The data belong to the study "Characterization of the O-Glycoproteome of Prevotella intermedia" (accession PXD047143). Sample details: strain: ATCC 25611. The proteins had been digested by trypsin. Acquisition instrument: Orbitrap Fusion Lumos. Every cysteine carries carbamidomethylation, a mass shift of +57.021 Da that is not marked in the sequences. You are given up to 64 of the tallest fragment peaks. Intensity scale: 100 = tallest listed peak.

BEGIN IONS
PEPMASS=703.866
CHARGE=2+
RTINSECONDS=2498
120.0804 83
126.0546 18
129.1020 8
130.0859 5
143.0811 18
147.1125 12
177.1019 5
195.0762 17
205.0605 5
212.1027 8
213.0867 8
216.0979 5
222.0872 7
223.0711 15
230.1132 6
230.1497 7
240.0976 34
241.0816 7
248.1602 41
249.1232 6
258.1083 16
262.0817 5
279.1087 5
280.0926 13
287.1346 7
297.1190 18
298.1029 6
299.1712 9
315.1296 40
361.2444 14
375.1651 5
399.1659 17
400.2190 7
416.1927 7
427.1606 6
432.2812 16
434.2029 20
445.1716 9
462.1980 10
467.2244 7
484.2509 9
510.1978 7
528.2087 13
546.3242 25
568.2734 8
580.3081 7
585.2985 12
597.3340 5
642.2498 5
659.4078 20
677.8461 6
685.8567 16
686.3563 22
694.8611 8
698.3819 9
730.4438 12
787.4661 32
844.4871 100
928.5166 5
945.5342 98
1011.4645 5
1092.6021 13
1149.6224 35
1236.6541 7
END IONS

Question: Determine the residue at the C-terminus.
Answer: K (lysine).

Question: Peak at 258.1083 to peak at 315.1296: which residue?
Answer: Taking the difference yields 57.0213, in agreement with glycine (G), residue mass 57.0215.

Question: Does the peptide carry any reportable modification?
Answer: Yes. Modification entry: acetylation on the N-terminus.

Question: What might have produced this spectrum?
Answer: (ac)-QSGFTGGAINAITK (fairly confident, 85%)

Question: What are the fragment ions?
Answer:
mz,ion
120.08,immonium F
129.10,y1-H2O
130.09,y1-NH3
143.08,a1
147.11,y1
216.10,internal TGG
230.11,a2
230.15,y2-H2O
240.10,b2-H2O
241.08,b2-NH3
248.16,y2
249.12,internal FT
258.11,b2
287.13,a3
297.12,b3-H2O
298.10,b3-NH3
299.17,internal AIN
315.13,b3
361.24,y3
400.22,internal NAIT
432.28,y4
434.20,a4
445.17,b4-NH3
462.20,b4
546.32,y5
659.41,y6
694.86,precursor-H2O 2+
730.44,y7
787.47,y8
844.49,y9
928.52,y10-NH3
945.53,y10
1092.60,y11
1149.62,y12
1236.65,y13